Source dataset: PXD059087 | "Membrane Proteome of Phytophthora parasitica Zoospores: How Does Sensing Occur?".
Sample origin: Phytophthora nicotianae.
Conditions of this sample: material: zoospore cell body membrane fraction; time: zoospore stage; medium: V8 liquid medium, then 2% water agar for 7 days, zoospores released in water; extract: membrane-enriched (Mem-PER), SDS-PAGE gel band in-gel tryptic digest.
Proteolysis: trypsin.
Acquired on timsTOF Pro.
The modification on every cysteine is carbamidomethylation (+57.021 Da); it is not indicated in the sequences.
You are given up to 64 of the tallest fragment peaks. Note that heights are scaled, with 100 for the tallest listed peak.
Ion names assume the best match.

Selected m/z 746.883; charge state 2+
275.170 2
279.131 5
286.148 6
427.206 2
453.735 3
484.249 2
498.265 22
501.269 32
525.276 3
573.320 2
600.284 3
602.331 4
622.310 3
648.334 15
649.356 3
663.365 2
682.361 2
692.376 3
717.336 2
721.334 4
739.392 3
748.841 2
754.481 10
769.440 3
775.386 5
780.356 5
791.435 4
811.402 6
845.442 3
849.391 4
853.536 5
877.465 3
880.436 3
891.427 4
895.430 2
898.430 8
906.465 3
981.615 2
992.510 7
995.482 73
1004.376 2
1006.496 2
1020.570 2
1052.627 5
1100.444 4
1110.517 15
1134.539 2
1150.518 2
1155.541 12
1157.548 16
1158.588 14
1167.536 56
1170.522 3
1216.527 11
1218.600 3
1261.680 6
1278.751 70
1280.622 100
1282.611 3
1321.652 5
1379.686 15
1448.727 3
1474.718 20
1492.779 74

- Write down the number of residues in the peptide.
  Its length is 13 residues.

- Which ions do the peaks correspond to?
  m/z 275.17: y2 +QK
m/z 501.27: y4 +PE
m/z 648.33: y5 +F
m/z 811.40: y6 +Y
m/z 898.43: y7 +S
m/z 995.48: y8 +P
m/z 1110.52: y9 +D
m/z 1167.54: y10 +G
m/z 1280.62: y11 +I
m/z 1379.69: y12 +V
m/z 845.44: b8
m/z 992.51: b9 +F
m/z 1218.60: b11 +PE
m/z 484.25: y4-NH3
m/z 880.44: y7-H2O
m/z 1150.52: y10-NH3
m/z 1492.78: parent

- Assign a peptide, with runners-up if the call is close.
  LVIGDPSYFPEQK [99%]

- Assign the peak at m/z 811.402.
  m/z 811.402 corresponds to y6, i.e. the last 6 residues (YFPEQK), charge 1+.

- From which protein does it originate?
  Rab GDP dissociation inhibitor (AM587_10009401, W2G5Z9), residues 298 to 310; the same sequence is also encoded elsewhere (other genes: 1).

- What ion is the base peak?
  The peak at m/z 1280.622 belongs to y11, i.e. the last 11 residues (IGDPSYFPEQK), charge 1+.